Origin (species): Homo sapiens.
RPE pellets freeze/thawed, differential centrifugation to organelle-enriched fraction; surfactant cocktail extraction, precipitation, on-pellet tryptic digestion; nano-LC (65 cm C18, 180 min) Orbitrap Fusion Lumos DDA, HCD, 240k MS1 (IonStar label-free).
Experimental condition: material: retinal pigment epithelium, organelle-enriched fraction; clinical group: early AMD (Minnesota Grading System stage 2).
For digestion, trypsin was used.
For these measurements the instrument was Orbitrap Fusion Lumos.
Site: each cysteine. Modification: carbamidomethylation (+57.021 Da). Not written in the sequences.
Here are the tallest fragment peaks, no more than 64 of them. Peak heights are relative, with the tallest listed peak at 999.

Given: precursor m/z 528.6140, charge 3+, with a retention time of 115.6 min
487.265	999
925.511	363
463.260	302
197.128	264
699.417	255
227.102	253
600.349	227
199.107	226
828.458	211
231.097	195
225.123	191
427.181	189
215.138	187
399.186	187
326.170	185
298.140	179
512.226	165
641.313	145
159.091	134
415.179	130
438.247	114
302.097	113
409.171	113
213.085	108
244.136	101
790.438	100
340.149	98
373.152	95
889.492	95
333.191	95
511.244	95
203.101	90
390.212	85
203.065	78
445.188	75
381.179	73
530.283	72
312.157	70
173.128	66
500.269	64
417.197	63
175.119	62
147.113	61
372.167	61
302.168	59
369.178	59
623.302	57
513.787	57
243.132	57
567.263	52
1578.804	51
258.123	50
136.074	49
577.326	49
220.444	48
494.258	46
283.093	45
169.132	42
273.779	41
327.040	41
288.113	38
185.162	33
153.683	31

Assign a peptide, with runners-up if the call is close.
* ELDSITPEVLPGWK, probability 0.99

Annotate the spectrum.
y1 147.113, imm(W) 159.091, internal TP 199.107, internal DS 203.065, a2 215.138, b2-H2O 225.123, internal PE 227.102, b2 243.132, y4^2 244.136, internal SIT 302.168, internal PEV 326.170, y2 333.191, b3-H2O 340.149, y3 390.212, a4 417.197, b4-H2O 427.181, b4 445.188, y8^2 463.260, y4 487.265, y9^2 513.787, y5 600.349, b6-H2O 641.313, y6 699.417, y7 828.458, y8 925.511